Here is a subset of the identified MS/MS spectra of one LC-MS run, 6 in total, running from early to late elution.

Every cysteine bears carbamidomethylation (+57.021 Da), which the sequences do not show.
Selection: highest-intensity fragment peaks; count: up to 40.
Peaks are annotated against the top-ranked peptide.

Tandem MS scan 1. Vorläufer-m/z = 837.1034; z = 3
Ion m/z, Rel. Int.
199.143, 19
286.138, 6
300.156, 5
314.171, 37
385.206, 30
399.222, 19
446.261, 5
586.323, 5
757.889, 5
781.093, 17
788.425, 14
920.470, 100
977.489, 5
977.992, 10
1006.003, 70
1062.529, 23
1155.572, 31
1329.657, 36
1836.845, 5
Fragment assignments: 446.261 is y4+; 1329.657 is y13+; 757.889 is y15++; 920.470 is y18++; 977.489 is y19++; 1006.003 is y20++; 1155.572 is y23++; 199.143 is b2+; 314.171 is b3+; 385.206 is b4+; 286.138 is internal VDA; 300.156 is internal DAL; 399.222 is internal VDAL; 977.992 is y19++ isotope
Ranked matches:
1) VVDALGNPIDGKGPLGNTQTDAVEK at M+1 - 0.90
Calculated mass: 2507.2867 Da | Intensity explained: 86%

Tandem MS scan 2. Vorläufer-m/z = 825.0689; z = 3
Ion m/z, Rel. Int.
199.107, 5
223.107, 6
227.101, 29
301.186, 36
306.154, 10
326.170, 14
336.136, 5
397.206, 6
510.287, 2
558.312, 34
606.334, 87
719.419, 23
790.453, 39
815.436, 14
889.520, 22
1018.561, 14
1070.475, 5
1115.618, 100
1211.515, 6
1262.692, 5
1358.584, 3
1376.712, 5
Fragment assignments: 301.186 is y3+; 606.334 is y6+; 719.419 is y7+; 790.453 is y8+; 889.520 is y9+; 1018.561 is y10+; 1115.618 is y11+; 558.312 is y11++; 1262.692 is y12+; 1376.712 is y13+; 1211.515 is b12+; 1358.584 is b13+; 223.107 is a2+; 199.107 is internal PE-CO; 227.101 is internal PE; 306.154 is internal PAH; 326.170 is internal PEV; 397.206 is internal PEVA; 510.287 is internal PEVAL
Ranked matches:
1) YSDNGTSVSSVNFPEVALPAHPGK - 0.90
Calculated mass: 2472.1921 Da | Mass error: -2.9 ppm | Intensity explained: 95% | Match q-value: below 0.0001 | Taxon: Pseudomonas putida

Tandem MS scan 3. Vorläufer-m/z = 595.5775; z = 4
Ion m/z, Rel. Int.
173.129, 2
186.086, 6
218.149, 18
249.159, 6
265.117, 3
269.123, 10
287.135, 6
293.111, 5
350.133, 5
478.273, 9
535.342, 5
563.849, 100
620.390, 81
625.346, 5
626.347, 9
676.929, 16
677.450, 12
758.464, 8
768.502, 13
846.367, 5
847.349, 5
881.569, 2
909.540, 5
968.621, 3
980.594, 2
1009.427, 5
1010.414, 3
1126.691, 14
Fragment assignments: 218.149 is y2+; 768.502 is y7+; 968.621 is y9+; 535.342 is y10++; 1126.691 is y11+; 563.849 is y11++; 620.390 is y12++; 676.929 is y13++; 758.464 is y14++; 186.086 is b2+; 287.135 is b3+; 269.123 is b3-H2O+; 846.367 is b8-H2O+; 847.349 is b8-NH3+; 1009.427 is b9-H2O+; 1010.414 is b9-NH3+; 265.117 is internal YE-CO; 293.111 is internal YE; 350.133 is internal YEG
Ranked matches:
1) ANTVYEGEYLLGTSIARPLIAK - 0.90
Calculated mass: 2378.2846 Da | Mass error: -1.5 ppm | Intensity explained: 85% | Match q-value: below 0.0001 | Taxon: Pseudomonas putida

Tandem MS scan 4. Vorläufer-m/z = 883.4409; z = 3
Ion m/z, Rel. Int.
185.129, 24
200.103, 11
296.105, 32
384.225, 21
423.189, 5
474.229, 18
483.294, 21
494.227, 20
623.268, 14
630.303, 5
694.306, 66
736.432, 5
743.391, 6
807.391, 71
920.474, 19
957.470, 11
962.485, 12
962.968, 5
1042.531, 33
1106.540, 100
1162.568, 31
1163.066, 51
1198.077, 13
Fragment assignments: 423.189 is y3+; 494.227 is y4+; 623.268 is y5+; 694.306 is y6+; 807.391 is y7+; 920.474 is y8+; 1106.540 is y10+; 185.129 is b2+; 384.225 is b4+; 483.294 is b5+; 743.391 is y7-CH4SO+; 736.432 is b8-H2O+; 200.103 is internal AQ
Ranked matches:
1) AIAQVGTISANSDNSIGEIIAEAM[+15.9949]EK - 0.90
Calculated mass: 2647.3011 Da | Mass error: -0.1 ppm | Intensity explained: 64% | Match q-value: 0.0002 | Taxon: Pseudomonas putida

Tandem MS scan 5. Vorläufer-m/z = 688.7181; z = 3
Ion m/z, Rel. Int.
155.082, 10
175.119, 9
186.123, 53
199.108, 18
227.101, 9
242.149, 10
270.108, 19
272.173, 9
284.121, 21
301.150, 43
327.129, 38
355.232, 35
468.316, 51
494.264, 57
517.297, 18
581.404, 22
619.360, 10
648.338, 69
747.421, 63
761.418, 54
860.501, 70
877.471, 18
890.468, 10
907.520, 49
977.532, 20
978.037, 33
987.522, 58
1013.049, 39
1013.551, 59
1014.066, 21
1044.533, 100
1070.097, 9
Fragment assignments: 517.297 is y5+; 648.338 is y6+; 761.418 is y7+; 890.468 is y8+; 987.522 is y9+; 494.264 is y9++; 1044.533 is y10+; 242.149 is b2+; 355.232 is b3+; 468.316 is b4+; 581.404 is b5+; 907.520 is b9+; 155.082 is internal PG; 199.108 is internal PE-CO; 227.101 is internal PE; 270.108 is internal PGD; 284.121 is internal GPE; 327.129 is internal PGDG
Ranked matches:
1) QILILPGDGIGPEIMAEAVK - 0.99
Calculated mass: 2063.1337 Da | Mass error: -0.6 ppm | Intensity explained: 59% | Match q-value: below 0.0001 | Taxon: Pseudomonas putida

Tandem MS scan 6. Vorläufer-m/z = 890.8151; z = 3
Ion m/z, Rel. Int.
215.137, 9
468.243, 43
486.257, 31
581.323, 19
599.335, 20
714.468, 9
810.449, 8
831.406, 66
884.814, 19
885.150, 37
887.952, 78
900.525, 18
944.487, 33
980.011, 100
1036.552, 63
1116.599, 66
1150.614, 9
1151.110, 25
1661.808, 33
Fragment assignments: 714.468 is y6+; 900.525 is y8+; 1116.599 is y10+; 1661.808 is y15+; 831.406 is y15++; 887.952 is y16++; 944.487 is y17++; 980.011 is y18++; 1036.552 is y19++; 1150.614 is y21++; 486.257 is b4+; 599.335 is b5+; 468.243 is b4-H2O+; 581.323 is b5-H2O+; 215.137 is a2+; 884.814 is precursor-H2O+++; 885.150 is precursor-NH3+++; 1151.110 is y21++ isotope
Ranked matches:
1) ELKDIIAILGMDELSEADKQLVAR - 0.90
Calculated mass: 2669.4310 Da | Mass error: -2.8 ppm | Intensity explained: 99% | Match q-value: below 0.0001 | Taxon: Pseudomonas putida

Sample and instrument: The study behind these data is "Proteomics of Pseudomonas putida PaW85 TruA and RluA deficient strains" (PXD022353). This sample is of Pseudomonas putida KT2440 origin. Enzyme: trypsin. The mass spectrometer was LTQ Orbitrap XL.